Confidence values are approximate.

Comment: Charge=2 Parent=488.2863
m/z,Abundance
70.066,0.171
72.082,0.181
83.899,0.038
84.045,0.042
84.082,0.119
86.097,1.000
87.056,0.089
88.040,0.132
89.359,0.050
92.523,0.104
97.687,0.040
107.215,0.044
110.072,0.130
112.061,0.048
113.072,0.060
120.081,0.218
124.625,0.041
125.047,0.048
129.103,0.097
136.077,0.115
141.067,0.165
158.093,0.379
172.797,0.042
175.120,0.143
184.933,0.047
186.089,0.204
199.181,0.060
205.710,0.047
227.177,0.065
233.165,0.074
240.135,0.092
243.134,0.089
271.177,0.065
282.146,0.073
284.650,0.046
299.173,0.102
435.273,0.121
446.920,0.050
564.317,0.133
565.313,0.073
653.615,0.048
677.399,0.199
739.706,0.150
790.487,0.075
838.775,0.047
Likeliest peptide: NALIEFIR
ID confidence: 99%
Precursor mass error: +3.2 ppm
Matched intensity: 57%
Observed mass: 974.558 Da
Residues the ladder does not order: N1-A2, F6-I7
Assignments: {"84.045": "imm(E-18)", "86.097": "imm(L/I)", "87.056": "a1", "120.081": "imm(F)", "158.093": "a2", "175.120": "y1", "186.089": "b2", "199.181": "internal-LI-28", "227.177": "internal-LI", "243.134": "internal-IE", "271.177": "a3", "282.146": "b3-17", "299.173": "b3", "435.273": "y3", "564.317": "y4", "677.399": "y5", "790.487": "y6"}

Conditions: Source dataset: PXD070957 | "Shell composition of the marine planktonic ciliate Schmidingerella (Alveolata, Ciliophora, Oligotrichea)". Conditions of this sample: organism: Schmidingerella; strain: SPMC 176; material: shells; medium: artificial seawater with f/2 medium, fed Heterocapsa triquetra and Isochrysis galbana; extract: proteinase K then trypsin digest. Cleaved with trypsin. Fragmentation: HCD; instrument: Q Exactive.